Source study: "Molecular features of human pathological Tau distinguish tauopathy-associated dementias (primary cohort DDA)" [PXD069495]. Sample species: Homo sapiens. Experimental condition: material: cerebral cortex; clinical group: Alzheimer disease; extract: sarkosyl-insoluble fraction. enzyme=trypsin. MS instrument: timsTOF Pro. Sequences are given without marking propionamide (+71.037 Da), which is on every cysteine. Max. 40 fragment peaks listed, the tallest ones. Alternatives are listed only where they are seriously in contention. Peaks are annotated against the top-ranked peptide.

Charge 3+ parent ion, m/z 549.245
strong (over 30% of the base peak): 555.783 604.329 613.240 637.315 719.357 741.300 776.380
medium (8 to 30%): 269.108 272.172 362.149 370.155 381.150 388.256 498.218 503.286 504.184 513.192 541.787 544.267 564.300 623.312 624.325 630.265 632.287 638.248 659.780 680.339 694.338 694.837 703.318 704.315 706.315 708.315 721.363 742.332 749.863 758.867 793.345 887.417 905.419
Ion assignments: y4 at 388.256, y5 +D at 503.286, y6 +T at 604.329, y7 +D at 719.357, y8 +G at 776.380, y9 +E at 905.419, b3 +TMH at 370.155, b4 +Q at 498.218, b5 +D at 613.240, b6 +Q at 741.300, y9-H2O at 887.417, b6-H2O++ at 362.149, int. MH at 269.108, int. HQD at 381.150
ID: TMHQDQEGDTDAGLK - very strong, 99%
Formula: C65H104N20O28S; Bond coverage: 9 of 14; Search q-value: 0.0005; Source protein: Microtubule-associated protein tau (MAPT, P10636); Residues: 30-44; Order not fixed by the main ion series: T1-H3, A12-K15